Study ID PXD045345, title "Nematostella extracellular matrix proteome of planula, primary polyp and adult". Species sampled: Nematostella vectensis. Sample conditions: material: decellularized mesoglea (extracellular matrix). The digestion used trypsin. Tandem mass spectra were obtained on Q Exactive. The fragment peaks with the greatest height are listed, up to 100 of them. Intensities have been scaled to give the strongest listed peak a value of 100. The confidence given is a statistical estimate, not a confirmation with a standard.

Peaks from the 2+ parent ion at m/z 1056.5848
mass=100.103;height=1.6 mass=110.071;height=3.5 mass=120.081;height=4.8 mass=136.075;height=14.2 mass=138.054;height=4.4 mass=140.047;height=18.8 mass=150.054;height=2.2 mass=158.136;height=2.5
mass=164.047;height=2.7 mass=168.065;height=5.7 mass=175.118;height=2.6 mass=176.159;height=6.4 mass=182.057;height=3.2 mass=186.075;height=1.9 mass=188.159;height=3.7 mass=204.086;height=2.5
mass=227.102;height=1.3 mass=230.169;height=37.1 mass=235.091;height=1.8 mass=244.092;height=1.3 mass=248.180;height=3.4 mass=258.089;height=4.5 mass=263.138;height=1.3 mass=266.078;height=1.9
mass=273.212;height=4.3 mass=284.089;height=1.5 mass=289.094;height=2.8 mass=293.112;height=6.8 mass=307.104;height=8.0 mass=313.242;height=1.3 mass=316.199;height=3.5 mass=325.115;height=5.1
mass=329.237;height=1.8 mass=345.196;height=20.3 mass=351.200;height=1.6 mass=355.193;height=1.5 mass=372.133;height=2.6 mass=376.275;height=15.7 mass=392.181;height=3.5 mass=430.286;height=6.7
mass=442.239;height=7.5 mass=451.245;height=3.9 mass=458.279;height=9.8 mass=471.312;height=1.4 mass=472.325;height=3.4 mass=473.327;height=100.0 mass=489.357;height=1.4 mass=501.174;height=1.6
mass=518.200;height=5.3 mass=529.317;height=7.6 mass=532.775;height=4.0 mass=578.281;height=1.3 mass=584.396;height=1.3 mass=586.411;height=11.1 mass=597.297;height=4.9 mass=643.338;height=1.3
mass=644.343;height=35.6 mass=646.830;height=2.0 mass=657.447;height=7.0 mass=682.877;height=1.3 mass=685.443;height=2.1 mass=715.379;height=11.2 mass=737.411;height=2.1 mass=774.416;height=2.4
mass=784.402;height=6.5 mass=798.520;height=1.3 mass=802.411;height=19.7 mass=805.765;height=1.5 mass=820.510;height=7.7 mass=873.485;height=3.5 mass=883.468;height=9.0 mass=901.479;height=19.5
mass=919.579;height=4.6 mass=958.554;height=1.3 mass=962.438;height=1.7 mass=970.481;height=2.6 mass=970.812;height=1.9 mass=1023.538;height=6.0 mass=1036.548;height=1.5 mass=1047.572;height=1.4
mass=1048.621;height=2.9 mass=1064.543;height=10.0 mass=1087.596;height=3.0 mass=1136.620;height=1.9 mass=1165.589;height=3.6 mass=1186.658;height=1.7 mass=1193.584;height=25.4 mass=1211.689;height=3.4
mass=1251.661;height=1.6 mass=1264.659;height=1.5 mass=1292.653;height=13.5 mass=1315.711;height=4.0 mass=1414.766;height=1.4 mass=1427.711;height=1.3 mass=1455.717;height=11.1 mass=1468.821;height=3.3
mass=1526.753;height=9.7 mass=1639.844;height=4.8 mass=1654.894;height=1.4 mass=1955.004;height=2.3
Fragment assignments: {"376.275": "y1", "473.327": "y2", "586.411": "y3", "657.447": "y4", "820.510": "y5", "919.579": "y6", "1048.621": "y7", "1211.689": "y8", "1468.821": "y11", "1654.894": "y13", "345.196": "b1", "458.279": "b2", "529.317": "b3", "644.343": "b4", "715.379": "b5", "802.411": "b6", "901.479": "b7", "1064.543": "b8", "1193.584": "b9", "1292.653": "b10", "1455.717": "b11", "1526.753": "b12", "1639.844": "b13", "784.402": "b6-18", "883.468": "b7-18", "430.286": "a2", "774.416": "a6", "873.485": "a7", "1036.548": "a8", "1165.589": "a9", "1264.659": "a10", "1047.572": "prec-18^2+", "263.138": "int. VY", "293.112": "int. YE", "392.181": "int. VYE", "136.075": "Y immonium", "230.169": "intact tag"}
Peptide call: [+229.1629]-DIADASVYEVYALPK[+229.1629]
Reliability: 99%
Alternative assignments: -
Elemental formula: C92[13C]8H156N18[15N]2O29
Calculated mass: 2111.1556 Da
Precursor error: -0.3 ppm
Explained intensity: 70%
Source protein: 40S ribosomal protein S26 (NEMVEDRAFT_v1g177484, A7RG86)
Measured neutral mass: 2111.155 Da
Order taken from the database: none